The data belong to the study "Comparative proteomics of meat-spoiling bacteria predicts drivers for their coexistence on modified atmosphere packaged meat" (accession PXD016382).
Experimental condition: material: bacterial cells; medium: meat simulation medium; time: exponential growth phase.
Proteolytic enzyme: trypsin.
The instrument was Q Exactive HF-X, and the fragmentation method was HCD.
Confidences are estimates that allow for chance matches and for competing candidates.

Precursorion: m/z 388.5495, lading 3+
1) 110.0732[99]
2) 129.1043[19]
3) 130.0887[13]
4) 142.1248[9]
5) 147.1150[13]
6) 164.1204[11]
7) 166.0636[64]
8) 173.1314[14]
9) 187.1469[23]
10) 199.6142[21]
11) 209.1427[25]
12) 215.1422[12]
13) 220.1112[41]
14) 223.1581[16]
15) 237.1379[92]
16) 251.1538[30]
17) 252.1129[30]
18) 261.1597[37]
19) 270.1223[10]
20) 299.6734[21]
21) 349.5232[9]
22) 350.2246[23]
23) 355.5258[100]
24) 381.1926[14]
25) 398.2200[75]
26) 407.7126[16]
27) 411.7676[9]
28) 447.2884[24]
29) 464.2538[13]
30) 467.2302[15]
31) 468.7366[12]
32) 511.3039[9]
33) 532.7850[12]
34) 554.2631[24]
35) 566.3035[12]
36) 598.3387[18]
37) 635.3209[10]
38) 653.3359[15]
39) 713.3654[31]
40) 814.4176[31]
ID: VHLTDSIHNK
Posterior probability: 0.99
Alternatives: nothing close
Elemental formula: C50H82N16O16
Cleavages seen: 9 of 9
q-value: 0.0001
Protein: ABC transporter ATP-binding protein (yhcH, A0A1D2JW17)
Residues: 123-132
Residues whose order the peaks leave open: none
What each peak is: 355.5258: y9+++, 110.0732: imm. H, 237.1379: b2+, 398.2200: y3+, 261.1597: y2+, 814.4176: y7+, 713.3654: y6+, 251.1538: internal HL, 252.1129: internal HN, 209.1427: a2+, 187.1469: internal LT-CO, 350.2246: b3+, 199.6142: y3++, 299.6734: y5++, 129.1043: y1-H2O+, 598.3387: y5+, 407.7126: y7++, 223.1581: internal HL-CO, 653.3359: b6+, 467.2302: internal HLTD, 381.1926: y3-NH3+, 130.0887: y1-NH3+, 464.2538: y8++, 147.1150: y1+, 566.3035: b5+, 215.1422: internal LT, 532.7850: y9++, 635.3209: b6-H2O+, 511.3039: y4+